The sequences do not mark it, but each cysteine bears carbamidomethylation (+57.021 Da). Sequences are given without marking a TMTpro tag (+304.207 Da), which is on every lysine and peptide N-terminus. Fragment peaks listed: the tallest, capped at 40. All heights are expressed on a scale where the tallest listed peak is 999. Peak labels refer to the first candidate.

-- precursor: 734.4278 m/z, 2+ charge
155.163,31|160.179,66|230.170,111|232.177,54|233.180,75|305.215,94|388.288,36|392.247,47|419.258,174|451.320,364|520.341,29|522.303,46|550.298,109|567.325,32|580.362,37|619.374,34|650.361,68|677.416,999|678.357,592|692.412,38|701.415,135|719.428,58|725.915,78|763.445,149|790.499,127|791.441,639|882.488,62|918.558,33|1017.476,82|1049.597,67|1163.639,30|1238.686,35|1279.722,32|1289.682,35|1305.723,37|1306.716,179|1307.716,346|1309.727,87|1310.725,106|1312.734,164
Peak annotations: 451.320 is y(1) +K | 580.362 is y(2) +E | 677.416 is y(3) +P | 790.499 is y(4) +I | 918.558 is y(5) +Q | 1049.597 is y(6) +M | 419.258 is b(1) +N | 550.298 is b(2) +M | 678.357 is b(3) +Q | 791.441 is b(4) +I | 522.303 is a(2) | 650.361 is a(3) | 763.445 is a(4) | 725.915 is parent-NH3(2+) | 305.215 is cleaved tag
Peptide matches:
* NMQIPEK (99%)
Molecular formula: C52[13C]14H112N12[15N]4O18S
Theoretical neutral mass: 1466.8412 Da
Cleavages seen: 6 of 6
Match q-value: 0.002
Organism: Mus musculus
Precursor neutral mass: 1466.841 Da

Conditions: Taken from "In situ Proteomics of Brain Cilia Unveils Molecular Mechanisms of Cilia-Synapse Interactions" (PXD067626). The sample under study is from Mus musculus. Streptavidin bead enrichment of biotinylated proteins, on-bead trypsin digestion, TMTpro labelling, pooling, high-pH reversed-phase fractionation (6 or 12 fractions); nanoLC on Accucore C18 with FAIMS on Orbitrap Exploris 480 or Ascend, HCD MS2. Sample details: extract: streptavidin-enriched biotinylated proteins; fraction: fraction 6. Digested with trypsin. The spectra were recorded with HCD fragmentation.